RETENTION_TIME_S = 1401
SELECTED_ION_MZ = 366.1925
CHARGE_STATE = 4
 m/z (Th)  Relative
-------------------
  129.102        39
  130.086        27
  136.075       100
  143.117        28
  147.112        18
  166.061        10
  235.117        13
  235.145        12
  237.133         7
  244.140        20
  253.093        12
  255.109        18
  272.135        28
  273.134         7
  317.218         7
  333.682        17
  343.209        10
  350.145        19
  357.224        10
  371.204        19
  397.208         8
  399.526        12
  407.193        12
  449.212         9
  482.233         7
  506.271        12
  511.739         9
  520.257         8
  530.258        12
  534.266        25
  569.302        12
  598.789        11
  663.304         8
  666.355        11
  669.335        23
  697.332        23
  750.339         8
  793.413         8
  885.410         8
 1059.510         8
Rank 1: DRVYYVPDHVAK, probability 0.99
Chemical formula: C67H100N18O19 | Theoretical neutral mass: 1460.7412 Da | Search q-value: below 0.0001 | Taxon: Saccharomyces cerevisiae | Order taken from the database: D1-R2, D8-H9, V10-A11
Fragment assignments: 136.075: imm. Y; 129.102: y1-H2O; 272.135: b2; 130.086: y1-NH3; 534.266: b4; 669.335: a5; 697.332: b5; 244.140: a2; 371.204: b3; 350.145: int PDH; 255.109: b2-NH3; 147.112: y1; 333.682: y6^2; 253.093: int DH; 569.302: y5; 506.271: a4; 666.355: y6; 343.209: a3; 449.212: int VPDH; 317.218: y3; 237.133: int HV

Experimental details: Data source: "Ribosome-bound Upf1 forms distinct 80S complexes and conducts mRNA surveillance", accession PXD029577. The sample is from Saccharomyces cerevisiae. The study asks when and how the nonsense-mediated mRNA decay factors Upf1, Upf2 and Upf3 associate with ribosomes in yeast. FLAG-tagged wild-type and mutant Upf proteins were immunopurified with their bound ribosomes, and the input and immunopurified ribosome fractions were analysed by mass spectrometry. Biological triplicates of each strain were measured in technical triplicate. Sample conditions: method: Orbitrap Fusion Lumos, C-terminal FLAG tag dataset. The sample was digested using trypsin.